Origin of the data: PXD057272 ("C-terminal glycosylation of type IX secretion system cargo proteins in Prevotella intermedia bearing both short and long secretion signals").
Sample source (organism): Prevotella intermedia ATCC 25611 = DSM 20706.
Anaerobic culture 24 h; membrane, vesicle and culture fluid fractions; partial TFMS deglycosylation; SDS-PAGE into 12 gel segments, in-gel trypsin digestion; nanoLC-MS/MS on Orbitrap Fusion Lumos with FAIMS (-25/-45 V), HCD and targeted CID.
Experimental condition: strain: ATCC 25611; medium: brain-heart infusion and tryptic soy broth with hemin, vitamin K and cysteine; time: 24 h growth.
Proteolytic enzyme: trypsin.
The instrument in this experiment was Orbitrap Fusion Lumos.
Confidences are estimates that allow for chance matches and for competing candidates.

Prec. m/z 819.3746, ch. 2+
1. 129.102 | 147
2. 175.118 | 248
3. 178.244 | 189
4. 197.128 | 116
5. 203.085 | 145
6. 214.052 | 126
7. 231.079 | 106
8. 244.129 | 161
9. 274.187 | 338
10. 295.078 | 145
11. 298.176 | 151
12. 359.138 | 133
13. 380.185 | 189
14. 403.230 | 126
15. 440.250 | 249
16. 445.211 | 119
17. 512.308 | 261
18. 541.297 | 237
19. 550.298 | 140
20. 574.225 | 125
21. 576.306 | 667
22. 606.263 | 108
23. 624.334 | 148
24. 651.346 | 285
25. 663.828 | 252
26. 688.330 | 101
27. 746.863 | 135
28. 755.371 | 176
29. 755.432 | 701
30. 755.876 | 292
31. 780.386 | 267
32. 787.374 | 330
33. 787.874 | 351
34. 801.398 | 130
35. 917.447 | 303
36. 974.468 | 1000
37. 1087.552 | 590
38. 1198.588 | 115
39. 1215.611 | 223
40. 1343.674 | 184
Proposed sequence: M(+15.99)M(+15.99)QQLGHETFEVR (secure)
Modifications: oxidation on M1 and oxidation on M2; Formula: C68H108N20O23S2; Precursor error: +0.5 ppm; Explained intensity: 52%; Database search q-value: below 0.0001; Species: Prevotella intermedia; Observed mass: 1636.735 Da; Order not fixed by the main ion series: none
What each peak is:
974.47: y8
1087.55: y9
787.87: precursor-CH4SO++ isotope
274.19: y2
787.37: precursor-CH4SO++
917.45: y7
651.35: y5
780.39: y6
663.83: y11-NH3++
175.12: y1
1215.61: y10
1343.67: y11
295.08: b2
550.30: y4
359.14: b3-CH4SO
403.23: y3
1198.59: y10-NH3
231.08: b2-CH4SO